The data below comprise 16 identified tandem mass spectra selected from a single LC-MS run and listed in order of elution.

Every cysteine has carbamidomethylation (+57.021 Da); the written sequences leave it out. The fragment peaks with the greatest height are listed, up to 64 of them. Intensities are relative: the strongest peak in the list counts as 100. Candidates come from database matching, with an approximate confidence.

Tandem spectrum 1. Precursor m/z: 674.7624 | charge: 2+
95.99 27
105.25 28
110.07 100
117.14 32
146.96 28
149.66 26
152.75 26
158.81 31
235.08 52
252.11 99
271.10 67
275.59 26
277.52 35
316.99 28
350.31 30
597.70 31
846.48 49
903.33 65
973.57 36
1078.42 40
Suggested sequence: NHGHHGHDDAHD - 90%
Fragment assignments: 110.07 -> imm. H; 235.08 -> b2-17; 252.11 -> b2; 271.10 -> y2; 903.33 -> y8; 1078.42 -> b10

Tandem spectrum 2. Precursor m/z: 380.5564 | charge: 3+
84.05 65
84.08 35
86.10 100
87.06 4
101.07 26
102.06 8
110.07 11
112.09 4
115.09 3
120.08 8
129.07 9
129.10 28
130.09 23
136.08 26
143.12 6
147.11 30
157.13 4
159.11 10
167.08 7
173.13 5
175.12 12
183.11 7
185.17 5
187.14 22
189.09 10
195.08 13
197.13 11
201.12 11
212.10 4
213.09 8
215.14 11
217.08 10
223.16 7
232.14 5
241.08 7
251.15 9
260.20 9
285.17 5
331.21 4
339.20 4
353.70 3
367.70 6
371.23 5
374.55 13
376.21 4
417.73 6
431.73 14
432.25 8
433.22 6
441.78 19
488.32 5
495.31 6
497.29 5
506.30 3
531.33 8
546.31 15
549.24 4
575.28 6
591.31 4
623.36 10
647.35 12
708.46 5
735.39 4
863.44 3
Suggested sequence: QEGARPIQIK - 90%
Fragment assignments: 84.05 -> imm. E-18; 84.08 -> imm. K-17; 86.10 -> imm. L/I; 101.07 -> a1; 102.06 -> imm. E; 112.09 -> imm. R-17; 129.10 -> y1-18; 130.09 -> y1-17; 147.11 -> y1; 241.08 -> b2-17; 260.20 -> y2; 285.17 -> internal-GAR; 339.20 -> internal-PIQ; 367.70 -> b7-18^2; 371.23 -> y3-17; 374.55 -> precursor-18^3; 431.73 -> b8-18^2; 441.78 -> y8^2; 495.31 -> internal-RPIQ; 497.29 -> y9-18^2; 506.30 -> y9^2; 735.39 -> b7-17; 863.44 -> b8-17

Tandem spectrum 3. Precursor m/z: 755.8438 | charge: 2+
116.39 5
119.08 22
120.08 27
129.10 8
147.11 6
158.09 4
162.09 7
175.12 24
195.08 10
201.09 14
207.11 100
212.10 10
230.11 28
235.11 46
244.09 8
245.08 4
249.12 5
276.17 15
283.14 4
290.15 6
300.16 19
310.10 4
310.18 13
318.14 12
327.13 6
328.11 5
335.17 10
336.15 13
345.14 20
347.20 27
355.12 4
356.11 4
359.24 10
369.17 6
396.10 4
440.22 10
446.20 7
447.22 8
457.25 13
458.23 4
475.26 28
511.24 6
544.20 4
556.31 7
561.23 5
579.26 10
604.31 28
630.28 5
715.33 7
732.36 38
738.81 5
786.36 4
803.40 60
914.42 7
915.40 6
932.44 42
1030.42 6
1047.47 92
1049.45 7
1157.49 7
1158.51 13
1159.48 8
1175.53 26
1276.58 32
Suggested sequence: SFTQDEAQEQATR - 99%
Fragment assignments: 120.08 -> imm. F; 158.09 -> y1-17; 175.12 -> y1; 201.09 -> internal-EA; 207.11 -> a2; 212.10 -> internal-TQ-18; 230.11 -> internal-TQ; 235.11 -> b2; 244.09 -> internal-QD; 245.08 -> internal-DE; 249.12 -> internal-FT; 276.17 -> y2; 318.14 -> b3-18; 336.15 -> b3; 345.14 -> internal-TQD; 347.20 -> y3; 457.25 -> y4-18; 458.23 -> y4-17; 475.26 -> y4; 561.23 -> b5-18; 579.26 -> y10-18^2; 604.31 -> y5; 630.28 -> y11-17^2; 732.36 -> y6; 803.40 -> y7; 932.44 -> y8; 1047.47 -> y9; 1158.51 -> y10-17; 1175.53 -> y10; 1276.58 -> y11

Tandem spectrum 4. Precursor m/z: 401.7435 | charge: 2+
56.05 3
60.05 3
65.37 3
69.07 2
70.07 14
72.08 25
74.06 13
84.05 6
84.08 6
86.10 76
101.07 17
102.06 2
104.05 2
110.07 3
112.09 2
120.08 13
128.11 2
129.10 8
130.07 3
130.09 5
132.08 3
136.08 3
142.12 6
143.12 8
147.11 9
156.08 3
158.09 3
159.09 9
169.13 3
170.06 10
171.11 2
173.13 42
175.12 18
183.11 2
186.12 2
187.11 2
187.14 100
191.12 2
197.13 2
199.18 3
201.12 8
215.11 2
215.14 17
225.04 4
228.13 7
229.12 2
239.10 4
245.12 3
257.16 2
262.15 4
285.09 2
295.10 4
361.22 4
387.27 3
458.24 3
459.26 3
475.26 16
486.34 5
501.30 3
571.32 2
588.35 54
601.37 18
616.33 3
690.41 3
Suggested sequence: TILNVSR - 98%
Fragment assignments: 60.05 -> imm. S; 72.08 -> imm. V; 74.06 -> a1; 86.10 -> imm. L/I; 112.09 -> imm. R-17; 158.09 -> y1-17; 175.12 -> y1; 187.14 -> a2; 197.13 -> b2-18; 215.14 -> b2; 228.13 -> internal-LN; 245.12 -> y2-17; 262.15 -> y2; 458.24 -> y4-17; 475.26 -> y4; 571.32 -> y5-17; 588.35 -> y5

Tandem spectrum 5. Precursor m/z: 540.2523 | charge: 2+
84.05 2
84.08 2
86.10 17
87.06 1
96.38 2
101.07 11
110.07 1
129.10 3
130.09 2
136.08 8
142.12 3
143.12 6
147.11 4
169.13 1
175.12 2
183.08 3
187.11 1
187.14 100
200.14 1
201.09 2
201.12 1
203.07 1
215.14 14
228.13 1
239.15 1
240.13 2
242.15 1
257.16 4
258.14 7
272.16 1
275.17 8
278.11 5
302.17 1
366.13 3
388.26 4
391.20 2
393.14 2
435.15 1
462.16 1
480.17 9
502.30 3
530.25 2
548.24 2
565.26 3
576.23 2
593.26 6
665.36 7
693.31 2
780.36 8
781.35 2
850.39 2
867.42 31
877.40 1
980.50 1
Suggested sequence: [Acetyl]-SAVSYSMHR - 90%
Fragment assignments: 110.07 -> imm. H; 136.08 -> imm. Y; 175.12 -> y1; 183.08 -> b2-18; 201.09 -> b2; 272.16 -> a3; 530.25 -> y4; 693.31 -> y5

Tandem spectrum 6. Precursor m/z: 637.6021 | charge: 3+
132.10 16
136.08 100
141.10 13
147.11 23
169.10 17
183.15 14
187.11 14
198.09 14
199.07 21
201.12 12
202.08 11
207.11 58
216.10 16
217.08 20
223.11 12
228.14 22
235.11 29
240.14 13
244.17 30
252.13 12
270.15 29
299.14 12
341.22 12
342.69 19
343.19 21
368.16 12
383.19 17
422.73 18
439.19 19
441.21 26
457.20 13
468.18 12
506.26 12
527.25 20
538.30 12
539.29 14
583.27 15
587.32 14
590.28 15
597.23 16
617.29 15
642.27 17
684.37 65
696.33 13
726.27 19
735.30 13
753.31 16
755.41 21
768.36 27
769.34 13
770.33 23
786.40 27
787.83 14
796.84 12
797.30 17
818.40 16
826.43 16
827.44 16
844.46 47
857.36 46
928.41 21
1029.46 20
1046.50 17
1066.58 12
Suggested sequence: YAGSASESETASQDHEEL - 99%
Fragment assignments: 132.10 -> y1; 136.08 -> imm. Y; 198.09 -> internal-AGS-18; 207.11 -> a2; 216.10 -> internal-AGS; 235.11 -> b2; 468.18 -> internal-SQDH; 527.25 -> y4; 642.27 -> y5; 735.30 -> b8-18; 753.31 -> b8; 770.33 -> y6; 857.36 -> y7; 928.41 -> y8; 1029.46 -> y9

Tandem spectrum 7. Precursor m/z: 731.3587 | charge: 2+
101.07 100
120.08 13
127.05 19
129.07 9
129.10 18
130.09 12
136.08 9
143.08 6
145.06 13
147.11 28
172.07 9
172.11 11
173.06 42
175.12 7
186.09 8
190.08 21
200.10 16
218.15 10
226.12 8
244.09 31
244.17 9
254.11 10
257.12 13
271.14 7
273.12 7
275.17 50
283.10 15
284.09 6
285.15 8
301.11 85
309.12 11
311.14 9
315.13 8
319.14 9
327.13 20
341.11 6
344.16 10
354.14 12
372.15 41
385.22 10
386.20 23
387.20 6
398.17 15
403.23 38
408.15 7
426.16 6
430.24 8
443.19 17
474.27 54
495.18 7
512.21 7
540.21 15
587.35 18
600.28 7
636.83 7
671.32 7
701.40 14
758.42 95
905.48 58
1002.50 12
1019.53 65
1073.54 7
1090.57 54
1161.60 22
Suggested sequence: GDQAANFGNLAQGAK - 99%
Fragment assignments: 101.07 -> imm. Q; 120.08 -> imm. F; 129.07 -> internal-GA; 129.10 -> y1-18; 130.09 -> y1-17; 143.08 -> internal-AA; 145.06 -> a2; 147.11 -> y1; 172.07 -> internal-GN; 172.11 -> internal-QA-28; 173.06 -> b2; 186.09 -> internal-AN; 200.10 -> internal-QA; 218.15 -> y2; 244.09 -> internal-DQ; 257.12 -> internal-AAN; 271.14 -> internal-QAA; 273.12 -> a3; 275.17 -> y3; 283.10 -> b3-18; 284.09 -> b3-17; 285.15 -> internal-GNL; 301.11 -> b3; 315.13 -> internal-DQA; 319.14 -> internal-NFG; 344.16 -> a4; 354.14 -> b4-18; 372.15 -> b4; 385.22 -> y4-18; 386.20 -> y4-17; 403.23 -> y4; 426.16 -> b5-17; 443.19 -> b5; 474.27 -> y5; 540.21 -> b6-17; 587.35 -> y6; 701.40 -> y7; 758.42 -> y8; 905.48 -> y9; 1002.50 -> y10-17; 1019.53 -> y10; 1073.54 -> y11-17; 1090.57 -> y11; 1161.60 -> y12

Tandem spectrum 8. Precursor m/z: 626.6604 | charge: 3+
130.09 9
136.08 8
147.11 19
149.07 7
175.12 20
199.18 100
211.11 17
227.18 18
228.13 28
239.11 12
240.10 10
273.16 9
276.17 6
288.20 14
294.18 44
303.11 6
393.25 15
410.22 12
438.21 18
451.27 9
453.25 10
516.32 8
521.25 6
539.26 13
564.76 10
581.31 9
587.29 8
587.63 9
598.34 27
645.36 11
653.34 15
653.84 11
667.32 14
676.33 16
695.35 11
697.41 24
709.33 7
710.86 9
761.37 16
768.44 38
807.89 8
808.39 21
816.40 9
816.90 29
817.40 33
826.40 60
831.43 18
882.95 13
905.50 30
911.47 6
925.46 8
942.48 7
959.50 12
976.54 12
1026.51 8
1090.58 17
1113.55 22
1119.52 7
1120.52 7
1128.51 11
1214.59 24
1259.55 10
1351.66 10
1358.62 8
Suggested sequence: IIGSGVHTSTVMNGMVFK - 99%
Fragment assignments: 130.09 -> y1-17; 147.11 -> y1; 199.18 -> a2; 227.18 -> b2; 239.11 -> internal-HT; 276.17 -> y2-18; 294.18 -> y2; 303.11 -> internal-MNG; 393.25 -> y3; 581.31 -> y5; 667.32 -> y12-18^2; 676.33 -> y12^2; 695.35 -> y6; 817.40 -> y16-18^2; 826.40 -> y7; 882.95 -> y17^2; 925.46 -> y8; 1026.51 -> y9; 1113.55 -> y10; 1214.59 -> y11; 1351.66 -> y12
Likely co-fragmented peptide: VQQTDSQNAHAVFYLR (3+), giving 175.12 -> y1; 228.13 -> b2; 288.20 -> y2; 451.27 -> y3; 598.34 -> y4; 697.41 -> y5; 768.44 -> y6; 905.50 -> y7; 976.54 -> y8; 1090.58 -> y9

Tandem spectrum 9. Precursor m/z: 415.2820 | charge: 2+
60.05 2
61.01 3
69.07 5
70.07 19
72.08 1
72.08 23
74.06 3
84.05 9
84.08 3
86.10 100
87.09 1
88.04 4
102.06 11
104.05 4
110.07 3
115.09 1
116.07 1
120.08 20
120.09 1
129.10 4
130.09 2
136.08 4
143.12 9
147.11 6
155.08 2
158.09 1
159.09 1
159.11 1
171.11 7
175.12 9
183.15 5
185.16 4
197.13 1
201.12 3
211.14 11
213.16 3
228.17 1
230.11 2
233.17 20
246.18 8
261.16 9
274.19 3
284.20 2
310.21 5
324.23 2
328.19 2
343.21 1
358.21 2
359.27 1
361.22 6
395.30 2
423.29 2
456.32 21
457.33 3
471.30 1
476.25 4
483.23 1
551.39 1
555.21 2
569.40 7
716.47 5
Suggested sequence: IFLPLVK - 99%
Fragment assignments: 70.07 -> imm. P; 72.08 -> imm. V; 84.08 -> imm. K-17; 86.10 -> imm. L/I; 120.08 -> imm. F; 129.10 -> y1-18; 130.09 -> y1-17; 147.11 -> y1; 183.15 -> internal-LP-28; 185.16 -> internal-LV-28; 211.14 -> internal-LP; 213.16 -> internal-LV; 228.17 -> y2-18; 233.17 -> a2; 246.18 -> y2; 261.16 -> b2; 310.21 -> internal-PLV; 324.23 -> internal-LPL; 358.21 -> internal-FLP; 359.27 -> y3; 423.29 -> internal-LPLV; 456.32 -> y4; 471.30 -> b4; 569.40 -> y5; 716.47 -> y6

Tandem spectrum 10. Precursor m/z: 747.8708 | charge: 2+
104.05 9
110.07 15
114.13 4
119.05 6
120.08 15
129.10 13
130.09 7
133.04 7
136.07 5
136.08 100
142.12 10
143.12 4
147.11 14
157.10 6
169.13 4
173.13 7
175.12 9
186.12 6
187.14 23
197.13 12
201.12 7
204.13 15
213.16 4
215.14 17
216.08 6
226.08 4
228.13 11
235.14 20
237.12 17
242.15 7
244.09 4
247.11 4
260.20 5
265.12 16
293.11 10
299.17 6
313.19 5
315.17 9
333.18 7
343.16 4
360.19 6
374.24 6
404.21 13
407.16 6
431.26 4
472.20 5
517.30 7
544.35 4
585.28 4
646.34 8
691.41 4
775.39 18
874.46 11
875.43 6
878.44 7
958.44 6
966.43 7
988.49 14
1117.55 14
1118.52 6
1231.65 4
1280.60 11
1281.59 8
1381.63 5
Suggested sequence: ITYENVEELAEGK - 99%
Fragment assignments: 129.10 -> y1-18; 130.09 -> y1-17; 136.08 -> imm. Y; 147.11 -> y1; 186.12 -> y2-18; 187.14 -> a2; 197.13 -> b2-18; 204.13 -> y2; 215.14 -> b2; 226.08 -> internal-EN-18; 237.12 -> internal-TY-28; 244.09 -> internal-EN; 247.11 -> internal-TY-18; 265.12 -> internal-TY; 293.11 -> internal-YE; 315.17 -> y3-18; 333.18 -> y3; 343.16 -> internal-ENV; 360.19 -> b3-18; 404.21 -> y4; 407.16 -> internal-YEN; 472.20 -> internal-ENVE; 517.30 -> y5; 646.34 -> y6; 775.39 -> y7; 874.46 -> y8; 988.49 -> y9; 1117.55 -> y10; 1280.60 -> y11

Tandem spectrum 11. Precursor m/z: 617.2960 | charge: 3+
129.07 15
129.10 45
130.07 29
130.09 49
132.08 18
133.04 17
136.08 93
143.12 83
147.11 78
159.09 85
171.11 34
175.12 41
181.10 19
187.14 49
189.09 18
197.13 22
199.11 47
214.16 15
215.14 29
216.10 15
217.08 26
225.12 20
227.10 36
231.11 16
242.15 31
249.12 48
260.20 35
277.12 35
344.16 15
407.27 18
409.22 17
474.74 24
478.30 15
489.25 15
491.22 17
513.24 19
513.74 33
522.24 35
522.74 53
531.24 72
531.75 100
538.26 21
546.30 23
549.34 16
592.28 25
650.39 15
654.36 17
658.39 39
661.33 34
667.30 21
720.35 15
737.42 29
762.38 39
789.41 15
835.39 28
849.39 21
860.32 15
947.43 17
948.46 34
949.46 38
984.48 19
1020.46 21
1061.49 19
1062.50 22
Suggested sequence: EFVPTYESCSTAAFLK - 99%
Fragment assignments: 129.10 -> y1-18; 130.09 -> y1-17; 133.04 -> imm. C(cam); 136.08 -> imm. Y; 147.11 -> y1; 249.12 -> a2; 260.20 -> y2; 277.12 -> b2; 407.27 -> y3; 478.30 -> y4; 491.22 -> internal-PTYE; 549.34 -> y5; 650.39 -> y6; 737.42 -> y7; 984.48 -> y9

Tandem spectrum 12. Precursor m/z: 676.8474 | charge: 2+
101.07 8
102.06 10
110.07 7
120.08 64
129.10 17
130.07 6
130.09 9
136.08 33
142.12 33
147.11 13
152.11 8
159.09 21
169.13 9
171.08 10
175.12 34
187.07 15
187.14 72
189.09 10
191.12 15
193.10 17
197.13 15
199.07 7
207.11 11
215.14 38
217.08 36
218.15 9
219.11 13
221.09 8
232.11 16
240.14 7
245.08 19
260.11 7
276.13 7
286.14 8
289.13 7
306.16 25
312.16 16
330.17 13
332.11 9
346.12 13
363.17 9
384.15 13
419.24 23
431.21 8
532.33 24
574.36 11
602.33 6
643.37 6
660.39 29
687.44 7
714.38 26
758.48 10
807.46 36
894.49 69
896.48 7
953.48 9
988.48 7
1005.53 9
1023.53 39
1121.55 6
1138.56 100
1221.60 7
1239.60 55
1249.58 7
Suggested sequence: ITDESFQLLMR - 99%
Fragment assignments: 101.07 -> imm. Q; 102.06 -> imm. E; 120.08 -> imm. F; 175.12 -> y1; 187.14 -> a2; 189.09 -> internal-TD-28; 197.13 -> b2-18; 199.07 -> internal-TD-18; 215.14 -> b2; 217.08 -> internal-TD; 245.08 -> internal-DE; 276.13 -> internal-FQ; 289.13 -> y2-17; 306.16 -> y2; 312.16 -> b3-18; 330.17 -> b3; 332.11 -> internal-DES; 346.12 -> internal-TDE; 363.17 -> internal-SFQ; 419.24 -> y3; 532.33 -> y4; 660.39 -> y5; 807.46 -> y6; 894.49 -> y7; 1005.53 -> y8-18; 1023.53 -> y8; 1138.56 -> y9; 1221.60 -> y10-18; 1239.60 -> y10

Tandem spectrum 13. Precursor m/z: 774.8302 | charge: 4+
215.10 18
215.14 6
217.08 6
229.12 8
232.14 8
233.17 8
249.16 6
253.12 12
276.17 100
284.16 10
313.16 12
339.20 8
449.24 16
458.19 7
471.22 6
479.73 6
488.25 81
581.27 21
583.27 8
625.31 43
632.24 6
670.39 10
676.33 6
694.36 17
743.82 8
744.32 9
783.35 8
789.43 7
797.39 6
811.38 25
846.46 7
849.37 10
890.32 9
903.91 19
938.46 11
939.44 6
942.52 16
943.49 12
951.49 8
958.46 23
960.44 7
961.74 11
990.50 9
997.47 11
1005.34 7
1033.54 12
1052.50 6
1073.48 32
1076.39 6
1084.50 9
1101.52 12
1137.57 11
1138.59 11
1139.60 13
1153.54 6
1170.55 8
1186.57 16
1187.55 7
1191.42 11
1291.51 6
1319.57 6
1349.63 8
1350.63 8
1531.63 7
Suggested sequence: VDGSDFEGHCWPGSSEYLDFWHPDTR - 90%
Fragment assignments: 215.10 -> b2; 217.08 -> internal-SE; 229.12 -> internal-LD; 276.17 -> y2; 313.16 -> y5^2; 458.19 -> internal-PGSSE; 471.22 -> y4-17; 479.73 -> y7^2; 488.25 -> y4; 625.31 -> y5; 811.38 -> y6; 903.91 -> y15^2; 958.46 -> y7; 1073.48 -> y8; 1186.57 -> y9; 1349.63 -> y10; 1350.63 -> y10 M+1

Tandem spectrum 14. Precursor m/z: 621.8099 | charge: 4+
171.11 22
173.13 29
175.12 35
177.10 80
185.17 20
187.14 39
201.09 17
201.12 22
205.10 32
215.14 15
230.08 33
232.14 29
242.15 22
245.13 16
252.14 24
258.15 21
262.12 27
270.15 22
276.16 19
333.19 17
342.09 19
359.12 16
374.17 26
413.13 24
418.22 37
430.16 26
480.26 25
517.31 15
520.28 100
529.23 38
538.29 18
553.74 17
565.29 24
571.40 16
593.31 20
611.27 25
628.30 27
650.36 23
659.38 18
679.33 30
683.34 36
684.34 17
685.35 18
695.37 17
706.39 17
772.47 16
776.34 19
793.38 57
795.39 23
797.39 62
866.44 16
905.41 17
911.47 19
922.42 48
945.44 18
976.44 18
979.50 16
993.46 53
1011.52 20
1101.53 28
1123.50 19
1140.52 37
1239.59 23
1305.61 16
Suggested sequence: GFGVMLGHVFMEPATINYPFEK - 90%
Fragment assignments: 177.10 -> a2; 205.10 -> b2; 252.14 -> internal-PAT-18; 258.15 -> y2-18; 262.12 -> b3; 270.15 -> internal-PAT; 276.16 -> y2; 374.17 -> internal-PFE; 520.28 -> y4; 683.34 -> y5; 797.39 -> y6; 1011.52 -> y8; 1305.61 -> b12

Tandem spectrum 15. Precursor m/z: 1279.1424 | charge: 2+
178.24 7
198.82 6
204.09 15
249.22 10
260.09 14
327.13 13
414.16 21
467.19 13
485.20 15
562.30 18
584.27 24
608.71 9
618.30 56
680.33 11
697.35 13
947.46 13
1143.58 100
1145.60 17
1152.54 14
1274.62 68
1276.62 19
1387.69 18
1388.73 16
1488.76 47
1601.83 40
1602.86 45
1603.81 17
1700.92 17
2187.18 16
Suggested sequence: DSGLPDNSAVLTIMPVTLDTPMNR - 90%
Fragment assignments: 260.09 -> b3; 327.13 -> internal-PDN; 414.16 -> internal-PDNS; 485.20 -> internal-PDNSA; 584.27 -> internal-PDNSAV; 618.30 -> y5; 947.46 -> y8; 1143.58 -> y10; 1152.54 -> b12-18; 1274.62 -> y11; 1387.69 -> y12; 1488.76 -> y13; 1601.83 -> y14; 1700.92 -> y15

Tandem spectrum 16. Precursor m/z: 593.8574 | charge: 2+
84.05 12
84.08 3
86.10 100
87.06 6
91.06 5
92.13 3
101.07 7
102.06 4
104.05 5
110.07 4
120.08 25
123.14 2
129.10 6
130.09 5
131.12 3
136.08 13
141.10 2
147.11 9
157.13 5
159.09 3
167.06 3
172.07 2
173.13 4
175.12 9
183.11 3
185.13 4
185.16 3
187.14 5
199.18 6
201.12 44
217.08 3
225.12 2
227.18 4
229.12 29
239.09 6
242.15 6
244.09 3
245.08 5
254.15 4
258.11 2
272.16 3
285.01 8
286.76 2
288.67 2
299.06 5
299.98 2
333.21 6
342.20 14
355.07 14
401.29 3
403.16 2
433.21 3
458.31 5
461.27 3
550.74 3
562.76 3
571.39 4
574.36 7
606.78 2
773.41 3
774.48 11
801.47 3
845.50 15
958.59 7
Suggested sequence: DLLASILQSVK - 99%
Fragment assignments: 84.05 -> imm. Q-17; 84.08 -> imm. K-17; 86.10 -> imm. L/I; 101.07 -> imm. Q; 129.10 -> y1-18; 130.09 -> y1-17; 147.11 -> y1; 157.13 -> internal-LA-28; 185.13 -> internal-LA; 199.18 -> internal-LL-28; 201.12 -> a2; 227.18 -> internal-LL; 229.12 -> b2; 242.15 -> internal-LQ; 254.15 -> internal-LAS-18; 272.16 -> internal-LAS; 333.21 -> y3; 342.20 -> b3; 461.27 -> y4; 574.36 -> y5; 774.48 -> y7; 845.50 -> y8; 958.59 -> y9

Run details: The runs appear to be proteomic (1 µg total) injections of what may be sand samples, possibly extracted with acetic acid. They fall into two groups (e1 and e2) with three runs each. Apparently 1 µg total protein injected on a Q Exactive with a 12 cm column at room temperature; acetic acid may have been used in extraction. The proteins were cleaved with trypsin. Frag. method: HCD.